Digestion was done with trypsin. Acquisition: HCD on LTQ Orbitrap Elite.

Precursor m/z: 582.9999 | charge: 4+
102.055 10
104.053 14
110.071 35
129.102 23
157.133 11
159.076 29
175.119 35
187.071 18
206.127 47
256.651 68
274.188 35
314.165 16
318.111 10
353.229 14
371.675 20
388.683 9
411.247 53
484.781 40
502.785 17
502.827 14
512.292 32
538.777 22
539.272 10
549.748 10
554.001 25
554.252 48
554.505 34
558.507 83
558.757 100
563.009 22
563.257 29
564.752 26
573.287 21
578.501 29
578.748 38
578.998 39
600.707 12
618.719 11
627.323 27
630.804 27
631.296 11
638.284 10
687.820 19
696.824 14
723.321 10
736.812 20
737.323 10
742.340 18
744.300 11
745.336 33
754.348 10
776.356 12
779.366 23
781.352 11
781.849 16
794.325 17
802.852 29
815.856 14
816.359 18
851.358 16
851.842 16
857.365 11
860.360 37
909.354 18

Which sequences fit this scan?
VPRPPEREDS[Phospho]DNDDDTHVR (confidence 99%)

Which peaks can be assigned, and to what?
  558.757 precursor-H3PO4⁴⁺ isotope
  558.507 precursor-H3PO4⁴⁺
  256.651 y(4)²⁺
  411.247 y(3)
  206.127 y(3)²⁺
  578.998 precursor-NH3⁴⁺ isotope
  578.748 precursor-NH3⁴⁺
  860.360 b(15)-H3PO4²⁺
  175.119 y(1)
  110.071 immonium H
  274.188 y(2)
  745.336 b(13)-H3PO4²⁺
  512.292 y(4)
  802.852 b(14)-H3PO4²⁺
  578.501 precursor-H2O⁴⁺
  627.323 y(5)
  630.804 b(11)-H3PO4²⁺
  538.777 b(9)²⁺
  573.287 b(10)-H3PO4²⁺
  371.675 y(6)²⁺
  736.812 b(12)²⁺
  687.820 b(12)-H3PO4²⁺
  909.354 b(15)²⁺
  742.340 y(6)
  794.325 b(13)²⁺
  314.165 y(5)²⁺
  851.842 b(14)²⁺
  353.229 b(3)
  857.365 y(7)
  618.719 y(10)-NH3²⁺
  102.055 immonium E

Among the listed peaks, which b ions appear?
b3, b9, b12, b13, b14 and b15.

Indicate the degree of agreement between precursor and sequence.
Calculated m/z: 583.0015; error: -2.7 ppm.

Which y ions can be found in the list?
y1, y2, y3, y4, y5, y6 and y7.